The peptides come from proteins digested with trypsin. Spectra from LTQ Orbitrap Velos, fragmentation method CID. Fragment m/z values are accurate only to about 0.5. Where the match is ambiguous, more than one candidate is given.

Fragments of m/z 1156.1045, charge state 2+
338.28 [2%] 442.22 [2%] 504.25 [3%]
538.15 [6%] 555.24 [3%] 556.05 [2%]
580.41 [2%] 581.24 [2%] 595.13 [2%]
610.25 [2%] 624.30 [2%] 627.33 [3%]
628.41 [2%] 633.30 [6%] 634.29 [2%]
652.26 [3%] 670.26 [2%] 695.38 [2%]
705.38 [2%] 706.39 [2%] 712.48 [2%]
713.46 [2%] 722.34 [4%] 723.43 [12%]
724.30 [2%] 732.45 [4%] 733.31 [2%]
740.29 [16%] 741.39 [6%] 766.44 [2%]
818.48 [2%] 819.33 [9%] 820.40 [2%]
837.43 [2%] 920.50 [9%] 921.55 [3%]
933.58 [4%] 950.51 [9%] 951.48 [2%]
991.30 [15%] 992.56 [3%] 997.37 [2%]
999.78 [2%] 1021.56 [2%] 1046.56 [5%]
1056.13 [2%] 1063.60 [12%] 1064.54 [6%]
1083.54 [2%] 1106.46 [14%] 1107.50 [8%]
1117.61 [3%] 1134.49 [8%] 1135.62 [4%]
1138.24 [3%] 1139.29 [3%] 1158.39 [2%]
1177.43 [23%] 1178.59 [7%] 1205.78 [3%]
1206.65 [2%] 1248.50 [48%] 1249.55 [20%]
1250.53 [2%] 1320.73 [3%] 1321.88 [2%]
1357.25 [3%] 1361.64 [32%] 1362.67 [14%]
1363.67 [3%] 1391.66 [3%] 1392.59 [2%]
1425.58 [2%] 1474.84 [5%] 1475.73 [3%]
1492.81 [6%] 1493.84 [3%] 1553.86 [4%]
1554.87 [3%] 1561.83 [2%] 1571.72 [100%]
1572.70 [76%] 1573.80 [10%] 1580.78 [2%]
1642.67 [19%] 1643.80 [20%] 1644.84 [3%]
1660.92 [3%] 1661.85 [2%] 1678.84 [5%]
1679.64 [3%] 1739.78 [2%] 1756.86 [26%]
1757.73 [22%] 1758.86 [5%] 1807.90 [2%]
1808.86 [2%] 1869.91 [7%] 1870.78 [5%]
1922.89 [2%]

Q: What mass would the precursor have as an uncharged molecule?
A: In daltons, 2310.194, from (m/z − 1.00728) × 2.

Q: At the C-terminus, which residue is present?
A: It is lysine (K).

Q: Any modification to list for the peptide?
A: The answer is no.

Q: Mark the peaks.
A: y15+ (1571.72), y15+ M+1 (1572.70), y12+ (1248.50), y13+ (1361.64), y17+ (1756.86), y11+ (1177.43), y17+ M+1 (1757.73), y12+ M+1 (1249.55), y16+ M+1 (1643.80), y16+ (1642.67), b7+ (740.29), y9+ (991.30), y10+ (1106.46), y13+ M+1 (1362.67), b7-NH3+ (723.43), b10+ (1063.60), y8+ (920.50), y7+ or b8-H2O+ (819.33), b9+ (950.51), b11+ (1134.49), y10+ M+1 (1107.50), y11+ M+1 (1178.59), y18+ (1869.91), y5+ (633.30), b10+ M+1 (1064.54), b15+ (1492.81), b5-NH3+ (538.15), b7+ M+1 (741.39), b10-NH3+ (1046.56), b17+ (1678.84), y18+ M+1 (1870.78), y6+ (732.45), y15-H2O+ (1553.86), b9-NH3+ (933.58), b7-H2O+ (722.34), b11+ M+1 (1135.62), b5+ (555.24), b14+ (1391.66), y15-H2O+ M+1 (1554.87), b6-NH3+ (652.26), b11-NH3+ (1117.61), b15+ M+1 (1493.84), b13+ (1320.73), y4+ (504.25), b17-H2O+ (1660.92), y8+ M+1 (921.55), b18+ (1807.90), b4+ (442.22), b14+ M+1 (1392.59), b18+ M+1 (1808.86), a7+ (712.48), b13+ M+1 (1321.88), y5+ M+1 (634.29), y6+ M+1 (733.31), b8+ (837.43), b7-NH3+ M+1 (724.30), b9+ M+1 (951.48), b19+ (1922.89)

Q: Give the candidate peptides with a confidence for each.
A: LAEQINAPIIAADATSVEDLEK
Conf.: near certain, 99%

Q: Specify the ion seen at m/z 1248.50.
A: The peak at m/z 1248.50 comes from y12+, that is, the last 12 residues (AADATSVEDLEK), charge 1+.